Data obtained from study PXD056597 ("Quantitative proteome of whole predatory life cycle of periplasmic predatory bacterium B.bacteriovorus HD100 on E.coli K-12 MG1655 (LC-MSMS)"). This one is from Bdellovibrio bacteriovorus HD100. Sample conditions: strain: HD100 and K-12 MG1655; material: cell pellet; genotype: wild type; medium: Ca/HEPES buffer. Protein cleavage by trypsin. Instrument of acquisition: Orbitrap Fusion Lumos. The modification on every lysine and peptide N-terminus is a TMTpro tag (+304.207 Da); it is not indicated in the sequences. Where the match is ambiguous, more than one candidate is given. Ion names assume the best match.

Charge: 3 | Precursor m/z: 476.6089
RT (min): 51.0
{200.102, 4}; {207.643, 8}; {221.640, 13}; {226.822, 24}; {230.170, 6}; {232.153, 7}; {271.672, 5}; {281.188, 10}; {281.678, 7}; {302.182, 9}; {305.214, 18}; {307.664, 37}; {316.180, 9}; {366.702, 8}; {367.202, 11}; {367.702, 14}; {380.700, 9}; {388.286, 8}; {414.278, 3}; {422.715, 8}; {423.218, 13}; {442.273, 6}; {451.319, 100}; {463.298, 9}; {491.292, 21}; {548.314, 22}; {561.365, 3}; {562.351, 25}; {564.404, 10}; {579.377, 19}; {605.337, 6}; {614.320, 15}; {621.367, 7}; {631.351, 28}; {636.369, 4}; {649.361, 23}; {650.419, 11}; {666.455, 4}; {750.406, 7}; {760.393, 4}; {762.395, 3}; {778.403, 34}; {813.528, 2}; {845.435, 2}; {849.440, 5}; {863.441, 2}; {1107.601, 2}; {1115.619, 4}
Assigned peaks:
| m/z | ion |
|---|---|
| 200.102 | int(AQ) |
| 281.678 | y2-NH3²⁺ |
| 305.214 | tag ion |
| 451.319 | y1 |
| 463.298 | a1 |
| 491.292 | b1 |
| 548.314 | b2 |
| 561.365 | y2-H2O |
| 562.351 | y2-NH3 |
| 579.377 | y2 |
| 621.367 | a3 |
| 631.351 | b3-H2O |
| 649.361 | b3 |
| 650.419 | y3 |
| 750.406 | a4 |
| 760.393 | b4-H2O |
| 778.403 | b4 |
| 849.440 | b5 |
Candidate: WGTEAQK
Confidence: almost certain
Other candidates: none
Elemental formula: C52[13C]14H104N12[15N]4O18
Monoisotopic mass: 1426.8066 Da
Explained intensity: 57%
Cleavages seen: 6 of 6
Source protein: Short/branched chain specific acyl-CoA dehydrogenase, mitochondrial (Bd1973, Q6MLN4)
Position in protein: 110-116
Observed mass: 1426.805 Da
Order not shown by the fragments: none